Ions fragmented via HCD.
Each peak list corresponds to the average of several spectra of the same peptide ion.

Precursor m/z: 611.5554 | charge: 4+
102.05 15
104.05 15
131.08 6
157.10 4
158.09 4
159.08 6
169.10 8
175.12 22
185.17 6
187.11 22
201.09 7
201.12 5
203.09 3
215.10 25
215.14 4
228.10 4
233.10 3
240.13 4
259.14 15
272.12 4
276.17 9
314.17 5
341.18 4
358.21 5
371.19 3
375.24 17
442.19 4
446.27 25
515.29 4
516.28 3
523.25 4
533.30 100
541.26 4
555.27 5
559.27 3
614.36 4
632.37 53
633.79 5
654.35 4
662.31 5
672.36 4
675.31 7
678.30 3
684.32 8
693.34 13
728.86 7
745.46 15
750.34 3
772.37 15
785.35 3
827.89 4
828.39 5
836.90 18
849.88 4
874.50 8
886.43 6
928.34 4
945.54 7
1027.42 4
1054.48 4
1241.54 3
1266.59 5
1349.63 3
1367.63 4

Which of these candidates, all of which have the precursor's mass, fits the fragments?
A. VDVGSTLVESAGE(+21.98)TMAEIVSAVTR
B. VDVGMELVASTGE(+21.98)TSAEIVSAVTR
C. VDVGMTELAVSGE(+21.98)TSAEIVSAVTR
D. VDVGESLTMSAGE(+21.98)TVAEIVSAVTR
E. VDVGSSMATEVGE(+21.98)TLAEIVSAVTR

The peptide is VDVGSTLVESAGE(+21.98)TMAEIVSAVTR (A).

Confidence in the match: very strong
Peak identities: 102.05 -> imm. E; 104.05 -> imm. M; 131.08 -> internal-SA-CO; 157.10 -> internal-VG; 158.09 -> y1-NH3; 159.08 -> internal-SA; 175.12 -> y1; 187.11 -> a2; 201.09 -> internal-AE; 201.12 -> internal-VT; 203.09 -> internal-MA; 215.10 -> b2; 215.14 -> internal-TL; 233.10 -> internal-TM; 259.14 -> y2-NH3; 272.12 -> internal-DVG; 276.17 -> y2; 314.17 -> b3; 358.21 -> y3-NH3; 371.19 -> b4; 375.24 -> y3; 446.27 -> y4; 515.29 -> y5-H2O; 516.28 -> y5-NH3; 533.30 -> y5; 541.26 -> b6-H2O; 559.27 -> b6; 614.36 -> y6-H2O; 632.37 -> y6; 654.35 -> b7-H2O; 672.36 -> b7; 693.34 -> y13++; 728.86 -> y14++; 745.46 -> y7; 772.37 -> y15++; 827.89 -> y16-H2O++; 828.39 -> y16-NH3++; 836.90 -> y16++; 874.50 -> y8; 886.43 -> y17++; 945.54 -> y9; 1266.59 -> b13; 1349.63 -> b14-H2O; 1367.63 -> b14